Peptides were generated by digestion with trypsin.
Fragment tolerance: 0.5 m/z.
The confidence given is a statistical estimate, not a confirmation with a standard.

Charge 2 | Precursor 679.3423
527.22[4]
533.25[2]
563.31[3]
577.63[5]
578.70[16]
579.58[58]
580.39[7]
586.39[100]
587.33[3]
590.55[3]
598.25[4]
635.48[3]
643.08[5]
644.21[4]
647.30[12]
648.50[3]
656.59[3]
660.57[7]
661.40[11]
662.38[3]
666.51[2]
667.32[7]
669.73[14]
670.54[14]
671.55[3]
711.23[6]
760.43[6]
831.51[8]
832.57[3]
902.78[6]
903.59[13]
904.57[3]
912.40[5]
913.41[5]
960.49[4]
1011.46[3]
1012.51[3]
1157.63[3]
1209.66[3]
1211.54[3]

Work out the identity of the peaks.
533.25 y4, 647.30 y5, 760.43 y6, 831.51 y7, 960.49 y8, 586.39 y10(2+), 527.22 b5, 598.25 b6, 711.23 b7, 1211.54 b11, 670.54 p-H2O(2+), 832.57 y7+i

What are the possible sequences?
ADPNEAINC[Carbamidomethyl]LLK - confident

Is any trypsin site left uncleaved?
No missed sites.

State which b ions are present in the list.
b5, b6, b7 and b11.